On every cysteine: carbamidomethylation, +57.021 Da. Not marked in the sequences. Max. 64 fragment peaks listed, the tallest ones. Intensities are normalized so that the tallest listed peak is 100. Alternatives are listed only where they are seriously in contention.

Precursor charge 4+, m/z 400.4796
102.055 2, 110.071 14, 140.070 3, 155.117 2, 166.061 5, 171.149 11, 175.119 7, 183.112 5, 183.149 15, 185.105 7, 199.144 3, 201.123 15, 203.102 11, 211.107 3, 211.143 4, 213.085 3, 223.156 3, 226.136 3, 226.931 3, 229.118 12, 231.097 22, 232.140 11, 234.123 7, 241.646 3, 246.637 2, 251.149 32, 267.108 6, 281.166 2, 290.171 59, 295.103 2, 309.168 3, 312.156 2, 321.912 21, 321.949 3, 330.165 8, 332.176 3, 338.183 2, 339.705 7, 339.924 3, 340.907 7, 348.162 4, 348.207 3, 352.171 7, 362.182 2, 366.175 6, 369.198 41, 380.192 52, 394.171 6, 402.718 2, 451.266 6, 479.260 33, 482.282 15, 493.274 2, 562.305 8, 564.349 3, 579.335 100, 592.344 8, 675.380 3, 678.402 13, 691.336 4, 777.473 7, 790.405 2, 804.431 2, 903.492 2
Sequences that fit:
1. LHEVLTEVVPIHGR, high, 99%
Mods: none
Monoisotopic mass: 1597.8940 Da
Mass error: -3.0 ppm
Share of listed intensity explained: 86%
Observed mass: 1597.889 Da
Order not fixed by the main ion series: L1-H2, T6-E7
Peaks accounted for: 102.055: immonium E; 110.071: immonium H; 171.149: VV-CO internal; 175.119: y1; 183.149: PI-CO internal; 185.105: y3(2+); 199.144: VV internal; 201.123: EV-CO internal; 203.102: TE-CO internal; 211.107: EV-H2O internal; 211.143: PI internal; 213.085: TE-H2O internal; 223.156: a2; 229.118: EV internal; 231.097: TE internal; 232.140: y2; 241.646: y4(2+); 251.149: b2; 267.108: HE internal; 290.171: y5(2+); 312.156: TEV-H2O internal; 330.165: TEV internal; 339.705: y6(2+); 352.171: y3-NH3; 362.182: b3-H2O; 366.175: HEV internal; 369.198: y3; 380.192: b3; 402.718: b7-H2O(2+); 451.266: a4; 479.260: b4; 482.282: y4; 562.305: y5-NH3; 564.349: a5; 579.335: y5; 592.344: b5; 675.380: b6-H2O; 678.402: y6; 777.473: y7; 804.431: b7-H2O; 903.492: b8-H2O

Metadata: Conditions of this sample: run type: standard. Fragment ions were generated by HCD. Sample: chemically synthesised peptides.